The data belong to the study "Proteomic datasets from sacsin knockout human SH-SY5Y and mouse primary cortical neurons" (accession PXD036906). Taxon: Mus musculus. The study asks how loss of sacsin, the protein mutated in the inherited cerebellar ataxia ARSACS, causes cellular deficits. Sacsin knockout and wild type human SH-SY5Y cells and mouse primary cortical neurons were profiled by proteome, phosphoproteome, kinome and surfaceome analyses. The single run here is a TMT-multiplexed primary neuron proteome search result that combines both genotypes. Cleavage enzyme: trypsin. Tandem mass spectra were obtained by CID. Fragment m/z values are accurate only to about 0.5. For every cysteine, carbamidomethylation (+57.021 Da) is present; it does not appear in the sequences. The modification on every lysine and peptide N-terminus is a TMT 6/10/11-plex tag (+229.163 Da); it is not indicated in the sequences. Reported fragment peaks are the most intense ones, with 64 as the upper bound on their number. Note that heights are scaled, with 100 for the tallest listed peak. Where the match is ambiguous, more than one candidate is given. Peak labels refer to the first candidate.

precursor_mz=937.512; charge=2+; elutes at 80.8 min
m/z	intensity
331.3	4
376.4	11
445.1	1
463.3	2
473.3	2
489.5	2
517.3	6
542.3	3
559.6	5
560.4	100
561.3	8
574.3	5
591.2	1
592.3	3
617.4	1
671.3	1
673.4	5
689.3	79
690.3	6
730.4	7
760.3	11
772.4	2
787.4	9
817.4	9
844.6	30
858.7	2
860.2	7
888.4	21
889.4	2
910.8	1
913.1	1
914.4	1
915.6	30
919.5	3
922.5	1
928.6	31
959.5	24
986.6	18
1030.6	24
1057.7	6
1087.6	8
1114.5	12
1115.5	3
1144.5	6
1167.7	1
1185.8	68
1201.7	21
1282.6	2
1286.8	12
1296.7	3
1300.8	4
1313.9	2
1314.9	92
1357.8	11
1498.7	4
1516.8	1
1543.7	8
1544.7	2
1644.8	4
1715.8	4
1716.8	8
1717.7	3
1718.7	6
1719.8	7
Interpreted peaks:
| m/z | ion |
|---|---|
| 376.4 | y1 +K |
| 463.3 | y2 +S |
| 560.4 | y3 +P |
| 673.4 | y4 +I |
| 730.4 | y5 +G |
| 787.4 | y6 +G |
| 844.6 | y7 +G |
| 915.6 | y8 +A |
| 986.6 | y9 +A |
| 1057.7 | y10 +A |
| 1114.5 | y11 +G |
| 1185.8 | y12 +A |
| 1300.8 | y13 +D |
| 1357.8 | y14 +G |
| 1543.7 | y15 +W |
| 772.4 | y15 2+ |
| 331.3 | b1 +T |
| 517.3 | b2 +W |
| 574.3 | b3 +G |
| 689.3 | b4 +D |
| 760.3 | b5 +A |
| 817.4 | b6 +G |
| 888.4 | b7 +A |
| 959.5 | b8 +A |
| 1030.6 | b9 +A |
| 1087.6 | b10 +G |
| 1144.5 | b11 +G |
| 1201.7 | b12 +G |
| 1314.9 | b13 +I |
| 1498.7 | b15 +PS |
| 542.3 | y3-H2O |
| 1167.7 | y12-H2O |
| 671.3 | b4-H2O |
| 1296.7 | b13-H2O |
| 1286.8 | a13 |
| 928.6 | precursor-H2O 2+ |
| 561.3 | y3 M+1 |
| 690.3 | b4 M+1 |
| 889.4 | b7 M+1 |
| 1115.5 | y11 M+1 |
| 1544.7 | y15 M+1 |
Proposed peptide: TWGDAGAAAGGGIPSK
Probability correct: 0.99
Modified residues: only the fixed ones
Elemental formula: C77[13C]8H134N20[15N]2O25
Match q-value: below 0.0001
Source protein: cAMP-dependent protein kinase type II-beta regulatory subunit (Prkar2b, P31324)
Precursor neutral mass: 1873.009 Da